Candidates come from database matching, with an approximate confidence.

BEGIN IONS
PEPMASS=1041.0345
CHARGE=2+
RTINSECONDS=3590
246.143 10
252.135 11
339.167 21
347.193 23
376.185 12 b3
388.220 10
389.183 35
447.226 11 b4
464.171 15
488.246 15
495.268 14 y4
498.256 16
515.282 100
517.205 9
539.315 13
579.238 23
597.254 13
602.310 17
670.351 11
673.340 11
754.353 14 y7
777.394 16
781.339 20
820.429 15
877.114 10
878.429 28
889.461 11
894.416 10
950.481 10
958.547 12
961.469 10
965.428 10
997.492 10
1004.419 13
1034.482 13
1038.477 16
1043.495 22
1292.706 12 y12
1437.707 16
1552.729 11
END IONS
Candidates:
- FDLAVQDVNVLLGSDPNHK	90%
Molecular formula: C92H145N25O30
Monoisotopic mass: 2080.0589 Da
Precursor error: -2.1 ppm
Explained intensity: 9%
Backbone bonds with an ion: 5 of 18
Order not fixed by the main ion series: F1-L3, V5-D7, V8-L12, G13-D15, P16-K19

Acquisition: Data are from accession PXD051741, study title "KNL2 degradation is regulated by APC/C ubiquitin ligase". Taxon: Arabidopsis thaliana. GS-tagged KNL2 was affinity-purified on IgG magnetic beads from PSB-D cell extracts, separated by SDS-PAGE, and the gel lanes were sliced and digested in-gel with trypsin. Peptides were run on a C18 nanoLC coupled to a maXis plus UHR-QTOF with DDA and CID. Sample conditions: extract: IgG bead affinity purification, in-gel tryptic digest. The sample was digested using trypsin. Run on maXis.